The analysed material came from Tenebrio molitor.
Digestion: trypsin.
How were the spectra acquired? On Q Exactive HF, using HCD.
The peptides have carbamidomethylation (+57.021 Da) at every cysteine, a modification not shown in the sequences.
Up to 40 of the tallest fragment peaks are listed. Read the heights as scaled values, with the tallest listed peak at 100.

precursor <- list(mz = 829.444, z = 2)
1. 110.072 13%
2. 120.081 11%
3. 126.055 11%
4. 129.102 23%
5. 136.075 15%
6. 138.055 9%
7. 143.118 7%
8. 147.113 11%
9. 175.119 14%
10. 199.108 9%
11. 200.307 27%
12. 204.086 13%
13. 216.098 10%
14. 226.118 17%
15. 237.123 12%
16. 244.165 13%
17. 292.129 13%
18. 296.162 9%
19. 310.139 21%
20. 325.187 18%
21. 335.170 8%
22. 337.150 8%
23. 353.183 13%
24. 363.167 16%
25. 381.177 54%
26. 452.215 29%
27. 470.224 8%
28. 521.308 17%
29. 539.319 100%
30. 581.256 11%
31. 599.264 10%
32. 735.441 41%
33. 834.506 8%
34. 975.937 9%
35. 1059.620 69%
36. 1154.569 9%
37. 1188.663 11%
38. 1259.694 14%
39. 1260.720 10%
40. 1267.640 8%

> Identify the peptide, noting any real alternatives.
#1 EPTAAEPQVPVPPTPK (99%)

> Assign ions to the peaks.
129.102: y1-H2O
147.113: y1
199.108: a2
226.118: internal PQ
244.165: y2
296.162: internal PPT
310.139: b3-H2O
325.187: internal PQV
381.177: b4-H2O
452.215: b5-H2O
470.224: b5
521.308: y5-H2O
539.319: y5
581.256: b6-H2O
599.264: b6
735.441: y7
834.506: y8
1059.620: y10
1188.663: y11
1259.694: y12

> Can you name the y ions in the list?
y1, y2, y5, y7, y8, y10, y11 and y12.

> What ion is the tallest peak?
The peak at m/z 539.319 is y5: the last 5 residues (PPTPK), charge 1+.

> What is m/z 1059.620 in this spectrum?
The signal at m/z 1059.620 is annotated y10: the last 10 residues (PQVPVPPTPK), charge 1+.